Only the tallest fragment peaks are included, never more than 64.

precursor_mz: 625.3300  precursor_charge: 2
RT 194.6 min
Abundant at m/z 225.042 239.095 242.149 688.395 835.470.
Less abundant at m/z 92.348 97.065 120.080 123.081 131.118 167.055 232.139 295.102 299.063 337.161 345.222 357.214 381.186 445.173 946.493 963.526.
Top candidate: [Acetyl]-MLQFTEILGR (confidence 0.90)
Modified residues: acetylation on the N-terminus | Monoisotopic mass: 1248.6536 Da | Precursor error: -6.6 ppm | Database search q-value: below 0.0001 | Organism: Caenorhabditis elegans | Observed mass: 1248.645 Da
Fragment annotation:
| m/z | ion |
|---|---|
| 232.139 | y2 |
| 345.222 | y3 |
| 688.395 | y6 |
| 835.470 | y7 |
| 963.526 | y8 |
| 946.493 | y8-NH3 |
| 120.080 | immonium F |

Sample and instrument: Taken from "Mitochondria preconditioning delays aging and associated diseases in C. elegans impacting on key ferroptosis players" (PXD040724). The origin of the sample is Caenorhabditis elegans. Experimental condition: material: whole worms; extract: tryptic digest of worm lysate. Proteins were subjected to digestion with trypsin. What were the spectra measured on? Q Exactive.